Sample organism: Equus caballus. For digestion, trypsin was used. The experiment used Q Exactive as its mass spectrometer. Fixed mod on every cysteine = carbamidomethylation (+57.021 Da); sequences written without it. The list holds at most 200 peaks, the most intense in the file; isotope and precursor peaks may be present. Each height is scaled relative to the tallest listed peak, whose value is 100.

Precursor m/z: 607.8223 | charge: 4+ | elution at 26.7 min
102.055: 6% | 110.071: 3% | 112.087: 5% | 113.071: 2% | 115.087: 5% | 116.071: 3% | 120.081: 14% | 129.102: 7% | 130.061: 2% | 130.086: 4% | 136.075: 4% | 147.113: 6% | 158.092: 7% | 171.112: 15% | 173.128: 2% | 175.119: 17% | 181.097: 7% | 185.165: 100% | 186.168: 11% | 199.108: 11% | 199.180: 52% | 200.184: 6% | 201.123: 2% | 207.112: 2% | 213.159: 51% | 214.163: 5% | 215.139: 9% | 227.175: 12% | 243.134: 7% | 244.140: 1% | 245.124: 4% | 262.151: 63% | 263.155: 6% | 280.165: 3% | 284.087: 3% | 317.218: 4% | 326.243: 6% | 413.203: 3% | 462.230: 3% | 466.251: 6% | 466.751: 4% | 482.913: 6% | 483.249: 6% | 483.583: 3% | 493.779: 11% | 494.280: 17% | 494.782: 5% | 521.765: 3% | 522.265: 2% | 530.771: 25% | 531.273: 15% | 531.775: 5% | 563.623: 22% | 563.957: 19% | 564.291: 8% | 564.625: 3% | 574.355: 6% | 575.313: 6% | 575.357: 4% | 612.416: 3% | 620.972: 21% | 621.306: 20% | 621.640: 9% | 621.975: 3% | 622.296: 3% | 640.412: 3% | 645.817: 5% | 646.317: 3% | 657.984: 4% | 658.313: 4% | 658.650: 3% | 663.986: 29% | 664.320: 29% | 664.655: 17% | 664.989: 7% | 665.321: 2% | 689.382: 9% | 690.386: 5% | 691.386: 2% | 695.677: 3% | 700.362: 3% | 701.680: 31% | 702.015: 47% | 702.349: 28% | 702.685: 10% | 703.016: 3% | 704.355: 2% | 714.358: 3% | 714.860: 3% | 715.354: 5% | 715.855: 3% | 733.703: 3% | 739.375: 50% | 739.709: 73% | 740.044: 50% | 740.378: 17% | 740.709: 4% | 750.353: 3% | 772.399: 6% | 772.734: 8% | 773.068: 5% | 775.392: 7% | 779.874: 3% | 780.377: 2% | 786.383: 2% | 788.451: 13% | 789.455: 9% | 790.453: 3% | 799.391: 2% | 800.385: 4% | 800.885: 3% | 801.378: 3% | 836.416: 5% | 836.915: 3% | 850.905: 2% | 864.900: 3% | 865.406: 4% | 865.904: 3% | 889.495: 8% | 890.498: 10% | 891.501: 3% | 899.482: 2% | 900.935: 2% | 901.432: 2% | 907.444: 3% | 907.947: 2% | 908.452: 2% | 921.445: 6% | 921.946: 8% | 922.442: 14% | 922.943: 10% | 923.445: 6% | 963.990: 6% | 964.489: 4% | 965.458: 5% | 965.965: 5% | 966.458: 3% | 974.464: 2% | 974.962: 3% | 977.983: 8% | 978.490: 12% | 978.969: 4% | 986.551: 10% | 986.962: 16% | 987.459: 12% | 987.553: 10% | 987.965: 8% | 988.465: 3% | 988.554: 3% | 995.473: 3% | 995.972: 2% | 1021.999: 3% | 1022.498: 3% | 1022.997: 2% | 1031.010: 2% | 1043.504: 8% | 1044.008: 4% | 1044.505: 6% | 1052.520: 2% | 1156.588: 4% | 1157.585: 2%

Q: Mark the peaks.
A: 175.119: y1 +R | 262.151: y2 +S | 462.230: y4 +AE | 575.313: y5 +L | 704.355: y6 +E | 775.392: y7 +A | 466.251: y8^2 +R | 530.771: y9^2 +E | 645.817: y11^2 +TE | 482.913: y12^3 +R | 563.623: y14^3 +LE | 620.972: y16^3 +GD | 995.473: y17^2 +E | 663.986: y17^3 | 701.680: y18^3 +I | 739.375: y19^3 +I | 772.399: y20^3 +V | 213.159: b2 +LV | 326.243: b3 +I | 158.092: y1-NH3 | 244.140: y2-H2O | 245.124: y2-NH3 | 1043.504: y9-NH3 | 521.765: y9-H2O^2 | 714.860: y12-H2O^2 | 715.354: y12-NH3^2 | 779.874: y13-NH3^2 | 836.416: y14-NH3^2 | 921.946: y16-H2O^2 | 922.442: y16-NH3^2 | 986.962: y17-NH3^2 | 185.165: a2 | 199.180: II-CO internal | 215.139: IE-CO internal | 227.175: II internal | 243.134: IE internal | 102.055: Imm-E | 112.087: Imm-R-NH3 | 186.168: a2+i | 200.184: II-CO internal+i | 214.163: b2+i | 263.155: y2+i | 466.751: y8^2+i | 483.249: y12^3+i | 483.583: y12^3+2i | 522.265: y9-H2O^2+i | 531.273: y9^2+i | 531.775: y9^2+2i | 563.957: y14^3+i | 564.291: y14^3+2i | 564.625: y14^3+3i | 621.306: y16^3+i | 621.640: y16^3+2i | 621.975: y16^3+3i | 646.317: y11^2+i | 664.320: y17^3+i | 664.655: y17^3+2i | 664.989: y17^3+3i | 702.015: y18^3+i | 702.349: y18^3+2i | 702.685: y18^3+3i | 715.855: y12-NH3^2+i | 739.709: y19^3+i | 740.044: y19^3+2i | 740.378: y19^3+3i | 772.734: y20^3+i | 773.068: y20^3+2i | 780.377: y13-NH3^2+i | 836.915: y14-NH3^2+i | 922.943: y16-NH3^2+i | 923.445: y16-NH3^2+2i | 987.459: y17-NH3^2+i | 987.965: y17-NH3^2+2i | 988.465: y17-NH3^2+3i | 995.972: y17^2+i | 1044.505: y9-NH3+i

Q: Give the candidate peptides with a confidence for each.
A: LVIIEGDLERTEERAELAESR
Probability correct: 99%
Competing matches: none in contention

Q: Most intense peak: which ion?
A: m/z 185.165 corresponds to a2, i.e. the first 2 residues (LV), charge 1+, minus CO.